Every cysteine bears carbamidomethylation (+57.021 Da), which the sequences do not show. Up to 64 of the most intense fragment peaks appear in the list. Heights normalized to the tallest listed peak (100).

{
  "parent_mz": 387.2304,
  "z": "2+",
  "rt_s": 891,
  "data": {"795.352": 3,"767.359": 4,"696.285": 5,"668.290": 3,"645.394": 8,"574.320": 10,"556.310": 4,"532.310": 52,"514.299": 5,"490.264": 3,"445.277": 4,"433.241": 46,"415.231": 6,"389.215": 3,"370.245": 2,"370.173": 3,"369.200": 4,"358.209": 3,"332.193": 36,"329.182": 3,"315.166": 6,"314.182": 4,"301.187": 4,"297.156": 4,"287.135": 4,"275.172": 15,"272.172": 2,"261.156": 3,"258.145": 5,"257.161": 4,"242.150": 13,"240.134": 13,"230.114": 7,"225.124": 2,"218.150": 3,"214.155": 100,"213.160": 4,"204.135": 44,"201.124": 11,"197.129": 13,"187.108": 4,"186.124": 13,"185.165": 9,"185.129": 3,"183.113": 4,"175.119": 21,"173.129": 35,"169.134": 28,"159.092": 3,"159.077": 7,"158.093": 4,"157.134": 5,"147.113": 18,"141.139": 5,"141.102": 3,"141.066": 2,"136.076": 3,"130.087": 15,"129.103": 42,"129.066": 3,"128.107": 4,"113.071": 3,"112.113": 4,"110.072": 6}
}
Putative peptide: QLKADAK
Reliability: more likely than not, 75%
Alternative assignments: VTQIGQK (less likely, 15%)
The fragments do not clearly separate these candidates.
Precursor neutral mass: 772.446 Da
Fragment annotation, taking the likeliest candidate: 129.103 [y1-H2O]; 130.087 [y1-NH3]; 147.113 [y1]; 201.124 [y2-NH3]; 214.155 [a2]; 218.150 [y2]; 225.124 [b2-NH3]; 242.150 [b2]; 258.145 [y5-NH3++]; 315.166 [y3-H2O]; 370.245 [b3]; 514.299 [y5-H2O]; 532.310 [y5]; 556.310 [b5]; 645.394 [y6]

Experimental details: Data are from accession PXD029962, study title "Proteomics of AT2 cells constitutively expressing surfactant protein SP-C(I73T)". The analysed material came from Mus musculus. Sample conditions: strain: C57BL/6J; material: isolated lung alveolar type 2 cells; genotype: Sftpc I73T knock-in (I73T/CreERT). Proteolysis: trypsin. Instrument and fragmentation method: Q Exactive HF, HCD.